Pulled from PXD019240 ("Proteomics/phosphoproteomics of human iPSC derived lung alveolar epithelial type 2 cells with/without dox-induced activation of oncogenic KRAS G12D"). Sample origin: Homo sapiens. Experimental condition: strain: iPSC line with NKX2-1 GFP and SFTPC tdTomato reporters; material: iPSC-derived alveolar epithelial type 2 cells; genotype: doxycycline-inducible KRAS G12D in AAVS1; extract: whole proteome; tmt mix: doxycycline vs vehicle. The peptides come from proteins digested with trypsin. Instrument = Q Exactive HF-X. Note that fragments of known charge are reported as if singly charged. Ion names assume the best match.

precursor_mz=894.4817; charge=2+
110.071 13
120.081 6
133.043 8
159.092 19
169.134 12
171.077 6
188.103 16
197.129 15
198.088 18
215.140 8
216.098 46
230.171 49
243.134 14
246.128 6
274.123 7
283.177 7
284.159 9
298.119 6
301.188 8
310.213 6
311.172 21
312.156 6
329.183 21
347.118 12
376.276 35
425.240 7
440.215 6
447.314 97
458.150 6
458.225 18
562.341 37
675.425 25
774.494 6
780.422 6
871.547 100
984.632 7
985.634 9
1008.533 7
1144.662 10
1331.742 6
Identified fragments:
376.276 y1
447.314 y2
562.341 y3
675.425 y4
774.494 y5
871.547 y6
984.632 y7
1144.662 y8
216.098 b2
329.183 b3
458.225 b4
198.088 b2-18
311.172 b3-18
312.156 b3-17
440.215 b4-18
188.103 a2
301.188 a3
169.134 PV-28 internal
197.129 PV internal
215.140 TL internal
243.134 LE internal
246.128 C(cam)L-28 internal
274.123 C(cam)L internal
310.213 LPV internal
347.118 WC(cam) internal
425.240 PVID internal
133.043 imm C(cam)
159.092 imm W
230.171 whole tag
Proposed sequence: NTLEWC(cam)LPVIDAK(tmt)
How sure: near certain
Modified residues: carbamidomethylation on C6 and a TMT 6/10/11-plex tag on K13; Explained intensity: 89%; Bond coverage: 11 of 12; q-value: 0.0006; From protein: Coatomer subunit delta (ARCN1, P48444); Taxon: Homo sapiens; Order taken from the database: N1-T2